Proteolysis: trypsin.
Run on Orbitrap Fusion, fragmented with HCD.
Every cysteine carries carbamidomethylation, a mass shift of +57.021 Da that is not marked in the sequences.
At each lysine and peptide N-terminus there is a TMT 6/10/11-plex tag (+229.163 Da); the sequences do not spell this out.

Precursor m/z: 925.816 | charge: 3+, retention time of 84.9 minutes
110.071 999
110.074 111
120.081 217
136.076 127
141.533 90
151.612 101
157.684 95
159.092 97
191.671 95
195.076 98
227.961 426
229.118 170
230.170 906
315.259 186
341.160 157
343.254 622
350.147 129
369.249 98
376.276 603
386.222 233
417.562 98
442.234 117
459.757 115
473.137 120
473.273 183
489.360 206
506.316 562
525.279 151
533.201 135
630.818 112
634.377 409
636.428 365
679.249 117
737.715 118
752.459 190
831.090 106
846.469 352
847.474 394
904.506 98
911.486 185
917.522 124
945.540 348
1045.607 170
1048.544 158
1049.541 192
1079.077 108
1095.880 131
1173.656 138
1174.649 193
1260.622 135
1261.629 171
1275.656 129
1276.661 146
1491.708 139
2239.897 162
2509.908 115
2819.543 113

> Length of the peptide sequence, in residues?
Peptide length = 19 residues.

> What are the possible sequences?
LYPWGVVEVENPDHCDFIK
Probability correct: 99%

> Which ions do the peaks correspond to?
110.071 -> imm. H, 120.081 -> imm. F, 136.076 -> imm. Y, 159.092 -> imm. W, 229.118 -> int. VE, 230.170 -> whole tag, 315.259 -> a1, 341.160 -> int. PWG, 343.254 -> b1, 350.147 -> int. PDH, 376.276 -> y1, 489.360 -> y2, 506.316 -> b2, 630.818 -> y8++, 636.428 -> y3, 846.469 -> b5, 911.486 -> y5, 945.540 -> b6, 1048.544 -> y6, 1049.541 -> y6 isotope, 1173.656 -> b8, 1260.622 -> y8, 1261.629 -> y8 isotope

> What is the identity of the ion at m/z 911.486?
Assignment for m/z 911.486: y5, i.e. the last 5 residues (CDFIK), charge 1+.

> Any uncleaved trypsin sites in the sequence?
Missed sites: 0.

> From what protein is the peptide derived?
Septin-1 (Septin1, P42207), residues 255 to 273.

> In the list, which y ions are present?
y1, y2, y3, y5, y6 and y8.